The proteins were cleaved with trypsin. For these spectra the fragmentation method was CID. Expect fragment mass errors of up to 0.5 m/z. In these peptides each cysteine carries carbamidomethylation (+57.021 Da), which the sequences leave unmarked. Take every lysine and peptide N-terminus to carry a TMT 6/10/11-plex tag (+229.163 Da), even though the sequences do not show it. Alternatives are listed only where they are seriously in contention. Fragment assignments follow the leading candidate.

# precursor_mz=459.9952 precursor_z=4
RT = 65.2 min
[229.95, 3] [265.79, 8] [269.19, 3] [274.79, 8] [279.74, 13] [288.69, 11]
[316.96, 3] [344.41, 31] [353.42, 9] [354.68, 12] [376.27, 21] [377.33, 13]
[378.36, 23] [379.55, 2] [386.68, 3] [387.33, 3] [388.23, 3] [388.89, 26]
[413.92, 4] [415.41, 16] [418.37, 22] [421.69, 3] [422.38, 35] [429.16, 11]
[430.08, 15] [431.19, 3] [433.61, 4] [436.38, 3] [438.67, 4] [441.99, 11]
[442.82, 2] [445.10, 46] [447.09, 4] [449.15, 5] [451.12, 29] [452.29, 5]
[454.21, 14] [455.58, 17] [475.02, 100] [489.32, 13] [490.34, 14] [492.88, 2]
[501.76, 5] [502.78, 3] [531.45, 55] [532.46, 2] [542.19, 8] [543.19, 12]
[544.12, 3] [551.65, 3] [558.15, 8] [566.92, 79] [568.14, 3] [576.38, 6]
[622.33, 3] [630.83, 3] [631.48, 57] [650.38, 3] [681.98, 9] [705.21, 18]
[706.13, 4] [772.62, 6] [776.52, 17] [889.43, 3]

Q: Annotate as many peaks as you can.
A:
b1 344.41
y9^3+ 354.68
y10^3+ 378.36
b5^2+ 388.89
y7^2+ 418.37
y8^2+ 475.02
y9^2+ 531.45
y10^2+ 566.92
b3 576.38
y11^2+ 631.48
y12^2+ 681.98
b4 705.21
b4 isotope 706.13
b5 776.52
b6 889.43

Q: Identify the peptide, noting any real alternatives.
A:
1. NMTEALLELHGHSR	near certain, 99%